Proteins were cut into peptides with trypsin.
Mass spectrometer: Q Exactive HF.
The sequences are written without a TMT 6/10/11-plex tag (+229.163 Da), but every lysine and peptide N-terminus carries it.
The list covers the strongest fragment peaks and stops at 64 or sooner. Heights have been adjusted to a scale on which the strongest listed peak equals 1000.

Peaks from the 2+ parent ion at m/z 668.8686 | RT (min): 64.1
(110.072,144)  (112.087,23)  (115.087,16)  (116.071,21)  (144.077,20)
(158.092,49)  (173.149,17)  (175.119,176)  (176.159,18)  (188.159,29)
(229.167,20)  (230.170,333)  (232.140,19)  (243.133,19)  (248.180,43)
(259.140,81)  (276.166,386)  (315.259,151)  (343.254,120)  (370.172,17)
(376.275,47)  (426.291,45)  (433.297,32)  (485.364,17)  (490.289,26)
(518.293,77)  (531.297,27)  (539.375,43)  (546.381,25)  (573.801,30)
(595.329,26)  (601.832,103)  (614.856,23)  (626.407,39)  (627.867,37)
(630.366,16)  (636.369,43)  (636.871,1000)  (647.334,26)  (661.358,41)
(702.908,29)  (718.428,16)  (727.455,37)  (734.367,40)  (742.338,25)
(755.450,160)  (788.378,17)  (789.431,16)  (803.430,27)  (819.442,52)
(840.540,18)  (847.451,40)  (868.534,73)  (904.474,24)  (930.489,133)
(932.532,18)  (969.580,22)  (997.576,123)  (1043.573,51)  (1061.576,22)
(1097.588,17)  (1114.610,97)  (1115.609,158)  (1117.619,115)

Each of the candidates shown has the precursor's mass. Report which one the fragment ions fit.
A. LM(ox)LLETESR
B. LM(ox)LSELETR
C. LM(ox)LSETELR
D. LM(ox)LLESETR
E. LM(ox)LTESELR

Candidate B.

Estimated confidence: 0.99
Ions assigned:
112.09  imm. R-NH3
158.09  y1-NH3
175.12  y1
230.17  whole tag
259.14  y2-NH3
276.17  y2
315.26  a1
343.25  b1
426.29  b2-CH4SO
490.29  b2
518.29  y4
539.38  b3-CH4SO
626.41  b4-CH4SO
636.87  parent-CH4SO(2+)
647.33  y5
734.37  y6
755.45  b5-CH4SO
819.44  b5
847.45  y7
868.53  b6-CH4SO
930.49  y8-CH4SO
932.53  b6
997.58  b7-CH4SO
1043.57  b7-H2O
1061.58  b7